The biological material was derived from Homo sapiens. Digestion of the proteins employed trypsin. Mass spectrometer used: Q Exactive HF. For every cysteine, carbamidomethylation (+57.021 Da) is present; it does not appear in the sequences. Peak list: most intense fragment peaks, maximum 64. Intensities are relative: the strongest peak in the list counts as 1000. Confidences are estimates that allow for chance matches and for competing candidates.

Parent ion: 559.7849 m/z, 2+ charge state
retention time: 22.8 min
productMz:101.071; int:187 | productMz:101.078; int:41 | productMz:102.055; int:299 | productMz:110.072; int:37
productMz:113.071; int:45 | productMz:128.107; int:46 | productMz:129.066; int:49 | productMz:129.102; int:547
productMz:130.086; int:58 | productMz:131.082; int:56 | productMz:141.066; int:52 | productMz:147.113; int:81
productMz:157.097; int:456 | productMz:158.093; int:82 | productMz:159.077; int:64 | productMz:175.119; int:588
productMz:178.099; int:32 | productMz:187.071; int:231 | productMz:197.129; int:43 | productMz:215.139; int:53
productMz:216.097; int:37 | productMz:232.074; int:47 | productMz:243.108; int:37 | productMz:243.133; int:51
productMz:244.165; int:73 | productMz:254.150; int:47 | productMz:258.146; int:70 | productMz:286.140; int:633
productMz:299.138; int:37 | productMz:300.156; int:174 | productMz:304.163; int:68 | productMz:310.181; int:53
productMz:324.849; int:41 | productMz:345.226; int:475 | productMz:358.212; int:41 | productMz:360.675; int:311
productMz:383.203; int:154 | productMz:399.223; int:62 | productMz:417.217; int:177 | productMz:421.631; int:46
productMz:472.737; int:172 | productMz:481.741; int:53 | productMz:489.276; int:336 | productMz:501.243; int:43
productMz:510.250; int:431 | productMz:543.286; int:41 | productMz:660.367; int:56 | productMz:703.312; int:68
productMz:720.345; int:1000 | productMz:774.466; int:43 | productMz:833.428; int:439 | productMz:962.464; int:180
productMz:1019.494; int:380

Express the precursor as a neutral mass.
Neutral mass = 2 × (m/z − 1.00728) = 1117.555 Da.

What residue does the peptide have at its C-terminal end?
That is arginine (R).

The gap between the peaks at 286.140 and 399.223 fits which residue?
Between the peaks lies a gap of 113.083, matching leucine or isoleucine (L/I), for which the residue mass is 113.084.

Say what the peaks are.
101.071 (AG-CO internal), 102.055 (immonium E), 129.066 (AG internal), 129.102 (a2), 157.097 (b2), 158.093 (y1-NH3), 159.077 (GE-CO internal), 175.119 (y1), 187.071 (GE internal), 215.139 (EL-CO internal), 232.074 (CA internal), 243.133 (EL internal), 258.146 (a3), 286.140 (b3), 300.156 (GEL internal), 304.163 (y2), 360.675 (y6++), 399.223 (b4), 417.217 (y7++), 481.741 (y8++), 489.276 (y4), 501.243 (y9-H2O++), 510.250 (y9++), 543.286 (y5-NH3), 703.312 (y6-NH3), 720.345 (y6), 833.428 (y7), 962.464 (y8), 1019.494 (y9)

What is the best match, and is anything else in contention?
VGELCAGKER - 99%

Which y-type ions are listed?
y1, y2, y4, y6, y7, y8 and y9.

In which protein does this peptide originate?
Vinculin (VCL, P18206), residues 309 to 318.

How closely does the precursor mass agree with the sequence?
Theoretical m/z 559.7848; mass error +0.2 ppm.